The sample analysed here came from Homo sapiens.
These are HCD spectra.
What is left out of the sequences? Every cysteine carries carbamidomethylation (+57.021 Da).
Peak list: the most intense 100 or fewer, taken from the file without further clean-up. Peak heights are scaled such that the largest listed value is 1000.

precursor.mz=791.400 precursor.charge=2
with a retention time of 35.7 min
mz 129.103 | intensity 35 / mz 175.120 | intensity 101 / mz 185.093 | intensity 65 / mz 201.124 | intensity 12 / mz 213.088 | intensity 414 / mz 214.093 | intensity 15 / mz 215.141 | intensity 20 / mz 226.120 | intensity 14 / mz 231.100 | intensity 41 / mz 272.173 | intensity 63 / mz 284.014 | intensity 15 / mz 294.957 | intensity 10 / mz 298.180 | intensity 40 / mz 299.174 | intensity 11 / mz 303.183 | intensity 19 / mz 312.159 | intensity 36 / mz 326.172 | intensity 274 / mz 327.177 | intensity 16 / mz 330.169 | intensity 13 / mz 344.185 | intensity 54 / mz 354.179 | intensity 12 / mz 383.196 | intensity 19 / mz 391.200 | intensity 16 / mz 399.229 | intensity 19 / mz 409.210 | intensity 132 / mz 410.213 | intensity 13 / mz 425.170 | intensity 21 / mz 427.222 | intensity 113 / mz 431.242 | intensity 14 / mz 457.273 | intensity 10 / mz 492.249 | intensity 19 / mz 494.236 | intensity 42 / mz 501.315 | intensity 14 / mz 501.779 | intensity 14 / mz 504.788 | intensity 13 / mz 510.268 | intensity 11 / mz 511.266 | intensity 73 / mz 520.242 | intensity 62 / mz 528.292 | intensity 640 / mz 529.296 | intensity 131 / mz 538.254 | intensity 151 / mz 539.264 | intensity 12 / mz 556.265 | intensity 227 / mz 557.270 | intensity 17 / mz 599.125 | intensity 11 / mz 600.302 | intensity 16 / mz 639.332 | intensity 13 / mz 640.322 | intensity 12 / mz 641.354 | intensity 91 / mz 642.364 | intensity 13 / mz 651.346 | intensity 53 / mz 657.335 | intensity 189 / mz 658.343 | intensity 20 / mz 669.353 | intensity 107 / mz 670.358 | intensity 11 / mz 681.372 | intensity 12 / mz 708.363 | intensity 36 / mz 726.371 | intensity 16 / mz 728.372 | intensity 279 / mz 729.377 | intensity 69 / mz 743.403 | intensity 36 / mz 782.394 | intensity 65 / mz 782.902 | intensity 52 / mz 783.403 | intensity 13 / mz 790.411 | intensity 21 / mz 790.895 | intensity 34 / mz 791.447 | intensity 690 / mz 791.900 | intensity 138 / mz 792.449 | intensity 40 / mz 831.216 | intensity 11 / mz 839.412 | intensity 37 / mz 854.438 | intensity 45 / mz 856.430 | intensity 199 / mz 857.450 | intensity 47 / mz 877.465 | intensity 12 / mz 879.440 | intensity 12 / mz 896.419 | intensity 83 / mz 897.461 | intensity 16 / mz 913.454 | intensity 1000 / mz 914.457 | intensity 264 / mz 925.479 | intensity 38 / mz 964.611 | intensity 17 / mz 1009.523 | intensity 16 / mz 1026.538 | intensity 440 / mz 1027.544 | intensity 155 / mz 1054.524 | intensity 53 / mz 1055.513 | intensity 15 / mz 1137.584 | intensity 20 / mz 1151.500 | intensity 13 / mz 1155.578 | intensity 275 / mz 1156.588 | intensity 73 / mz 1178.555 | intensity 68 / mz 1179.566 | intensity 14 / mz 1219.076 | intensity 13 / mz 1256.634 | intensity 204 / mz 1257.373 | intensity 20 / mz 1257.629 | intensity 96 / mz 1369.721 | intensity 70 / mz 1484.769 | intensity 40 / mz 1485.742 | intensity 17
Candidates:
* PDLTELGQAEPQQR | firm, 99%
Mods: none; Chemical formula: C66H108N20O25; Intensity explained: 80%; Bond coverage: 12 of 13; Source protein: E3 ubiquitin-protein ligase CBL-C (CBLC, Q9ULV8); Residues: 317-330; Measured neutral mass: 1580.785 Da; Stretches of unproven order: P1-D2
Peaks accounted for: 913.454: y8 | 528.292: y4 | 1026.538: y9 | 213.088: b2 | 728.372: y6 | 1155.578: y10 | 326.172: b3 | 914.457: y8 13C | 556.265: b5 | 1256.634: y11 | 856.430: y7 | 657.335: y5 | 1027.544: y9 13C | 538.254: b5-H2O | 409.210: b4-H2O | 529.296: y4 13C | 427.222: b4 | 669.353: b6 | 175.120: y1 | 1257.629: y11 13C | 641.354: a6 | 896.419: y8-NH3 | 511.266: y4-NH3 | 1156.588: y10 13C | 1369.721: y12 | 729.377: y6 13C | 782.394: precursor-H2O²⁺ | 185.093: a2 | 344.185: int LTE | 1054.524: b10 | 651.346: b6-H2O | 782.902: precursor-H2O²⁺ 13C | 854.438: b8 | 231.100: int TE | 298.180: a3 | 925.479: b9 | 839.412: y7-NH3 | 312.159: int DLT-H2O | 708.363: b7-H2O | 1137.584: y10-H2O | 658.343: y5 13C | 215.141: int LT | 303.183: y2 | 399.229: a4 | 557.270: b5 13C | 726.371: b7 | 327.177: b3 13C | 1009.523: y9-NH3 | 214.093: b2 13C | 226.120: int PQ | 431.242: y3 | 410.213: b4-H2O 13C | 639.332: y5-H2O | 330.169: int DLT | 783.403: precursor-H2O²⁺ 13C2 | 354.179: int PQQ | 670.358: b6 13C | 299.174: int LGQ